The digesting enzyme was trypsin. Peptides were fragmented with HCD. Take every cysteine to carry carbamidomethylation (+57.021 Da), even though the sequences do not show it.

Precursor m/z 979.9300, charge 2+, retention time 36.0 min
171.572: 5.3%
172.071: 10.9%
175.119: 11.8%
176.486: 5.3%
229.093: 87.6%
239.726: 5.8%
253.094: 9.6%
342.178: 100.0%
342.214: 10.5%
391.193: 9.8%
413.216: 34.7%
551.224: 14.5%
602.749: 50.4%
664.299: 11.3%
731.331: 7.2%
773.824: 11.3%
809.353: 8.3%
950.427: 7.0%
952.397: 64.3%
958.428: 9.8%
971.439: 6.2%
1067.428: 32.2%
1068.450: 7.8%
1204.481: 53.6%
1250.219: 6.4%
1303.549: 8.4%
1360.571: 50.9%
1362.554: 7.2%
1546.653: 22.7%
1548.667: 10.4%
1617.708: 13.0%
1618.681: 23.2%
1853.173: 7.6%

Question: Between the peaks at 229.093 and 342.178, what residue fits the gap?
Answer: The match is leucine or isoleucine (L/I): gap 113.085, residue mass 113.084.

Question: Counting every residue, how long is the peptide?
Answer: A total of 17 residues.

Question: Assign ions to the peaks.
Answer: {"175.119": "y1", "391.193": "y3", "551.224": "y4", "664.299": "y5", "952.397": "y7", "1067.428": "y8", "1204.481": "y9", "602.749": "y9^2+", "1303.549": "y10", "1360.571": "y11", "1546.653": "y12", "773.824": "y12^2+", "1617.708": "y13", "809.353": "y13^2+", "172.071": "b2", "229.093": "b3", "342.178": "b4", "413.216": "b5", "253.094": "internal HD"}

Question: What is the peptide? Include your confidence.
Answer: [+43.0058]-GAGLAWGVHDCQLCSER
Probability correct: 99%

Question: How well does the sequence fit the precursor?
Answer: Calculated m/z 979.9334 implies an error of -3.5 ppm.